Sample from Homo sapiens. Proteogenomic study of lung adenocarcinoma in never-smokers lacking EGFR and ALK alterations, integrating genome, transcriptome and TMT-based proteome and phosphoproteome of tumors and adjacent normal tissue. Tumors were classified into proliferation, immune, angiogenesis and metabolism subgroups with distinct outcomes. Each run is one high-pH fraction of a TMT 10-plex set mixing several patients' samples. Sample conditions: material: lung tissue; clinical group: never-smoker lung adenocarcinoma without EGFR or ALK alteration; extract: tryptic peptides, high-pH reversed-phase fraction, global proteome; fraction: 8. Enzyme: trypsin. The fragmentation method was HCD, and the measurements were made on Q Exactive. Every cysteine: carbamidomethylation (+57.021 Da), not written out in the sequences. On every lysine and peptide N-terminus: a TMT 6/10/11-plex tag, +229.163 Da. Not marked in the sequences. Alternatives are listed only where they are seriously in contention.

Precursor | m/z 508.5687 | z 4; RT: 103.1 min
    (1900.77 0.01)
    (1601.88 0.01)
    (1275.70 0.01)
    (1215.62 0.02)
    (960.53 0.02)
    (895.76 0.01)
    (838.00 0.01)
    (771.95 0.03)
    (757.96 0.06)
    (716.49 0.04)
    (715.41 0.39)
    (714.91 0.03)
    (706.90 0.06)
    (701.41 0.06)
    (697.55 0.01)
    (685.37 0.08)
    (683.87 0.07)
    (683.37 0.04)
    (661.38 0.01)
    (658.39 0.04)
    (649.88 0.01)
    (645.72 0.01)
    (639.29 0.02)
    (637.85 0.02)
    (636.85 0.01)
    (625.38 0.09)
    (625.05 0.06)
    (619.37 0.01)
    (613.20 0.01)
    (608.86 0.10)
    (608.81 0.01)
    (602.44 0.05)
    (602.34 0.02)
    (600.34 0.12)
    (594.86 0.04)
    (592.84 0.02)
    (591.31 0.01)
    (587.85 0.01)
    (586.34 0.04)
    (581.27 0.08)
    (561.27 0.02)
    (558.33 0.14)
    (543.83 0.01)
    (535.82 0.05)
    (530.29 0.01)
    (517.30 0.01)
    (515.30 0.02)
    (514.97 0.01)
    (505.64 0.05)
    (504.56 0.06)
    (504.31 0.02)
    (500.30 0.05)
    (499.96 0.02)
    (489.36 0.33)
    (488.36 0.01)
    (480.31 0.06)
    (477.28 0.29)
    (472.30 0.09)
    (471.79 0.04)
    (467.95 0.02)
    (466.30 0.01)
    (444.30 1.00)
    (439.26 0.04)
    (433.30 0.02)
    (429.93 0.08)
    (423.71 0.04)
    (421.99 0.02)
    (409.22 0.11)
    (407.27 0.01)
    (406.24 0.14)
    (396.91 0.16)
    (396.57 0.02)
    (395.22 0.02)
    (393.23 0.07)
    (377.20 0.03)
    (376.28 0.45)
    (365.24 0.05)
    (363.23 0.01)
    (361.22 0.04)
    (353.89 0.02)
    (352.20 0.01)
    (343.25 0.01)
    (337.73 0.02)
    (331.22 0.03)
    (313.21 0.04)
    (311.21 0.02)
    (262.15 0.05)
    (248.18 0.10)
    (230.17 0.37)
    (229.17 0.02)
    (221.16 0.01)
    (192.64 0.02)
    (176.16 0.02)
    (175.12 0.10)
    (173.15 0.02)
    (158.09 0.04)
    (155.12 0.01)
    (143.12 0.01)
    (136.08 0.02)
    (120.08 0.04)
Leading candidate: SKREQEVNILK (almost certain)
Precursor error: +0.0 ppm
Share of listed intensity explained: 43%
Cleavages seen: 8 of 10
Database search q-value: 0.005
Precursor neutral mass: 2030.246 Da
Peak identities:
230.17,tag ion
337.73,b2++
363.23,b5+++
376.28,y1
406.24,b6+++
407.27,b3-NH3++
439.26,b7+++
471.79,b4-NH3++
477.28,b8+++
480.31,b4++
489.36,y2
504.31,p-NH3++++
514.97,b9+++
515.30,b9+++ M+1
535.82,b5-NH3++
592.84,y8-NH3++
600.34,b6-NH3++
602.44,y3
608.86,b6++
649.88,b7-NH3++
658.39,b7++
706.90,b8-NH3++
715.41,b8++
716.49,y4
771.95,b9++